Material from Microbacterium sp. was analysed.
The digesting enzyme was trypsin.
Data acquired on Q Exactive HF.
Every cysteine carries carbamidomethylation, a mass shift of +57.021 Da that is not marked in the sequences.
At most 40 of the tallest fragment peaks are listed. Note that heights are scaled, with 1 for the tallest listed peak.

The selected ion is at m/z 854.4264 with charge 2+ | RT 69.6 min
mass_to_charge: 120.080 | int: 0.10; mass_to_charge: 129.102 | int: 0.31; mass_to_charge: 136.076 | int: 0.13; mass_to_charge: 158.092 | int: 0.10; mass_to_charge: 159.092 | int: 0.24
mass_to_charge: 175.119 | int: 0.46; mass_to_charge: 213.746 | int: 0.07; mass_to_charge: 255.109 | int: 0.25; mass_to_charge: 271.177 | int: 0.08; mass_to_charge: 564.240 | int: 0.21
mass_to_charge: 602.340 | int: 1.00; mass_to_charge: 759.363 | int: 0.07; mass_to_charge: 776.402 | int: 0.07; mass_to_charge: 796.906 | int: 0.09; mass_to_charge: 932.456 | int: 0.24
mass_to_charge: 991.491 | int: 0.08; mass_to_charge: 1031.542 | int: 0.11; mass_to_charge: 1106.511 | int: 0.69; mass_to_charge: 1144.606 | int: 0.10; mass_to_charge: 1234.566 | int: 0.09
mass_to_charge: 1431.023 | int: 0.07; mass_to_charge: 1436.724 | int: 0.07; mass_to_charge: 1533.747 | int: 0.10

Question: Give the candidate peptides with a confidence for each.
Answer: DRYELVSAGDAGWLR, probability 0.99

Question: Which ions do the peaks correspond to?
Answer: y5 602.340, b10 1106.511, y1 175.119, b2-17 255.109, W immonium 159.092, y9 932.456, b4 564.240, Y immonium 136.076, y10 1031.542, y11 1144.606, b14 1533.747, y1-17 158.092, b12 1234.566, y14^2+ 796.906, y2-17 271.177, b9 991.491, y13 1436.724, b6-17 759.363, b6 776.402

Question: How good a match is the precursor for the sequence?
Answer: Computed m/z 854.4261, giving +0.4 ppm error.

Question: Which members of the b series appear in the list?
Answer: b4, b6, b9, b10, b12 and b14.